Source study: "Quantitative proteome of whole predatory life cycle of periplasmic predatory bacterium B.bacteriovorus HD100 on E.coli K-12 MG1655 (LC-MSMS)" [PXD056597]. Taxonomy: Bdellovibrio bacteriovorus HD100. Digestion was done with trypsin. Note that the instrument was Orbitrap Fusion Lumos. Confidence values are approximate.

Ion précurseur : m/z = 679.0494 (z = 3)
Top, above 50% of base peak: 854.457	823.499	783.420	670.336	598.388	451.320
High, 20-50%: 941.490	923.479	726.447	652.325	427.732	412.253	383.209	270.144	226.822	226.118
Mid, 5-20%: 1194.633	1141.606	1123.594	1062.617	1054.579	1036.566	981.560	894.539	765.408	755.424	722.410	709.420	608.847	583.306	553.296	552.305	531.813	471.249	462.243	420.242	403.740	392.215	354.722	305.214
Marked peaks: 451.320 [y_1 +K(+304.21)], 598.388 [y_2 +F], 726.447 [y_3 +Q], 823.499 [y_4 +P], 412.253 [y_4++], 894.539 [y_5 +A], 981.560 [y_6 +S], 420.242 [b_1 +(+304.21)-D], 583.306 [b_2 +Y], 670.336 [b_3 +S], 783.420 [b_4 +L], 854.457 [b_5 +A], 941.490 [b_6 +S], 1054.579 [b_7 +L], 1141.606 [b_8 +S], 709.420 [y_3-NH3], 403.740 [y_4-NH3++], 652.325 [b_3-H2O], 765.408 [b_4-H2O], 923.479 [b_6-H2O], 1036.566 [b_7-H2O], 1123.594 [b_8-H2O], 1194.633 [b_9-H2O], 755.424 [a_4], 226.118 [internal PQ], 305.214 [intact tag]
Candidate peptides:
* (+304.21)-DYSLASLSAPQFK(+304.21) (very strong, 99%)
Modified residues: a TMTpro tag on the N-terminus and a TMTpro tag on K13
Monoisotopic mass: 2034.1283 Da
Precursor mass error: -0.9 ppm
Cleavages seen: 12 of 12
Protein's organism: Bdellovibrio bacteriovorus
Stretches of unproven order: none